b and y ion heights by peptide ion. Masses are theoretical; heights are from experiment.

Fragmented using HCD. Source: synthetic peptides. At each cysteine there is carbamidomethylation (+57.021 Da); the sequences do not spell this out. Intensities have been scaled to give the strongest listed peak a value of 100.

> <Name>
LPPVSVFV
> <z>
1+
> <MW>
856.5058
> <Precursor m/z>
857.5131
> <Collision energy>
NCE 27
211.144   37 b2
265.155   5 y2
308.197   19 b3
407.265   45 b4
494.297   25 b5
593.366   100 b6
647.376   27 y6
740.434   62 b7
744.429   100 y7
END

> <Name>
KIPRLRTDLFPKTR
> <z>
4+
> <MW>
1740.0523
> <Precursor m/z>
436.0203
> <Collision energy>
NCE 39
175.119   29 y1
242.186   2 b2
251.161   17 y4 2+
276.167   23 y2
324.695   1 y5 2+
327.538   5 b8 3+
404.262   33 y3
433.290   1 b7 2+
468.281   2 y11 3+
490.804   100 b8 2+
500.632   14 y12 3+
501.314   61 y4
538.326   7 y13 3+
547.346   12 b9 2+
620.880   4 b10 2+
623.867   1 y10 2+
648.383   3 y5
761.467   4 y6
END

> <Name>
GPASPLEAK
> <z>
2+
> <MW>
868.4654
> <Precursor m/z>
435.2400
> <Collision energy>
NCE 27
147.113   7 y1
155.081   96 b2
218.150   28 y2
226.119   38 b3
279.168   7 y5 2+
313.151   26 b4
322.684   1 y6 2+
347.193   12 y3
406.729   59 y8 2+
460.277   5 y4
557.329   98 y5
644.361   74 y6
652.330   3 b7
715.398   100 y7
END

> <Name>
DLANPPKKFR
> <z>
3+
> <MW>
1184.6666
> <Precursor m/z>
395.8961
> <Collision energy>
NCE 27
175.119   2 y1
229.118   10 b2
322.187   3 y2
338.219   6 y5 2+
386.745   100 y6 2+
443.767   16 y7 2+
450.282   3 y3
479.285   87 y8 2+
535.827   4 y9 2+
578.377   2 y4
675.430   12 y5
772.483   14 y6
END

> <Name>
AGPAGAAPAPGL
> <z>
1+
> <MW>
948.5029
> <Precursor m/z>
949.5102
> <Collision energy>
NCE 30
226.119   7 b3
286.176   100 y3
297.156   11 b4
354.177   12 b5
357.213   6 y4
425.214   33 b6
454.266   47 y5
496.251   37 b7
525.303   17 y6
593.304   12 b8
596.340   1 y7
653.362   2 y8
664.341   28 b9
818.416   2 b11
821.452   4 y10
END

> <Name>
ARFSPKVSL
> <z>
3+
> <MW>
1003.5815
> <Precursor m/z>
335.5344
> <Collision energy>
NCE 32
132.102   71 y1
219.134   15 y2
228.146   65 b2
231.627   4 b4 2+
272.179   3 y5 2+
280.153   3 b5 2+
344.200   4 b6 2+
375.214   34 b3
393.735   16 b7 2+
437.251   13 b8 2+
446.297   12 y4
462.246   100 b4
543.350   10 y5
687.394   30 b6
END

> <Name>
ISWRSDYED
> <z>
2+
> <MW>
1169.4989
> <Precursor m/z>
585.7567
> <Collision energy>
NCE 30
134.045   54 y1
201.123   46 b2
263.087   14 y2
373.185   7 b6 2+
454.717   4 b7 2+
519.238   11 b8 2+
543.304   11 b4
745.363   89 b6
784.311   11 y6
908.426   100 b7
970.390   68 y7
1037.469   50 b8
1057.422   100 y8
END